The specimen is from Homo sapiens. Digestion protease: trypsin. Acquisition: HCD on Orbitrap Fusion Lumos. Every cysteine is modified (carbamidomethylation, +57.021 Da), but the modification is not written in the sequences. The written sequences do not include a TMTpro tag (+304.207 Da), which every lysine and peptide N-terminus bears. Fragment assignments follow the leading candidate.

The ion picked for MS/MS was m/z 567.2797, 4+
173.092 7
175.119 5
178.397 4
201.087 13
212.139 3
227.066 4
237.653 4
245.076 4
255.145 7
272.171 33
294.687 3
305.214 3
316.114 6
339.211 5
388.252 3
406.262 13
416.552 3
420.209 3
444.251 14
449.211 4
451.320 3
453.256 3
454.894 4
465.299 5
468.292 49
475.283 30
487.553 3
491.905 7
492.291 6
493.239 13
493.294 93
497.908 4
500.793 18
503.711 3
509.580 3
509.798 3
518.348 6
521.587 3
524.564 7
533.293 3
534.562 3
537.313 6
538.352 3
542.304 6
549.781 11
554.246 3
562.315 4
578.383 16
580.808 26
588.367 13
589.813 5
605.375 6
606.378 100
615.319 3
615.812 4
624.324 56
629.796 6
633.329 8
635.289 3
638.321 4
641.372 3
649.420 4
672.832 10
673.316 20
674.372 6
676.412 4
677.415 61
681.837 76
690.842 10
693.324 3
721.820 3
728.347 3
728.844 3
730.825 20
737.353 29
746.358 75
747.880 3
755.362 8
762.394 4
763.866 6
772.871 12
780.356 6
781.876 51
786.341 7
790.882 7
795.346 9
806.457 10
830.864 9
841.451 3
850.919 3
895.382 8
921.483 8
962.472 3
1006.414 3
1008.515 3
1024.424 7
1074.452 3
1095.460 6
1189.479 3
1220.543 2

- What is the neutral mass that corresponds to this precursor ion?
  Neutral mass = 4 × (m/z − 1.00728) = 2265.090 Da.

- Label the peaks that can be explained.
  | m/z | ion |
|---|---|
| 175.119 | y1 |
| 272.171 | y2 |
| 468.292 | y4 |
| 635.289 | y5 |
| 493.239 | y8^2 |
| 549.781 | y9^2 |
| 629.796 | y10^2 |
| 673.316 | y11^2 |
| 449.211 | y11^3 |
| 730.825 | y12^2 |
| 487.553 | y12^3 |
| 795.346 | y13^2 |
| 830.864 | y14^2 |
| 554.246 | y14^3 |
| 406.262 | b1 |
| 493.294 | b2 |
| 606.378 | b3 |
| 677.415 | b4 |
| 806.457 | b5 |
| 921.483 | b6 |
| 1008.515 | b7 |
| 747.880 | b11^2 |
| 255.145 | y2-NH3 |
| 537.313 | y5-H3PO4 |
| 674.372 | y6-H3PO4 |
| 444.251 | y8-H3PO4^2 |
| 500.793 | y9-H3PO4^2 |
| 580.808 | y10-H3PO4^2 |
| 624.324 | y11-H3PO4^2 |
| 681.837 | y12-H3PO4^2 |
| 721.820 | y12-H2O^2 |
| 746.358 | y13-H3PO4^2 |
| 786.341 | y13-H2O^2 |
| 781.876 | y14-H3PO4^2 |
| 475.283 | b2-H2O |
| 588.367 | b3-H2O |
| 850.919 | b13-H3PO4^2 |
| 465.299 | a2 |
| 578.383 | a3 |
| 649.420 | a4 |
| 173.092 | internal-AE-CO |
| 201.087 | internal-AE |
| 227.066 | internal-ED-H2O |
| 245.076 | internal-ED |
| 316.114 | internal-AED |
| 305.214 | cleaved tag |

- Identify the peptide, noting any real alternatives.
  TSLAEDSCLGRHS(ph)PVPR
Certainty: 99%

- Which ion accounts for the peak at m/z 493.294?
  m/z 493.294 corresponds to b2, i.e. the first 2 residues (TS), charge 1+.

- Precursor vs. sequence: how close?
  Calc. m/z 567.2797, error 0.0 ppm.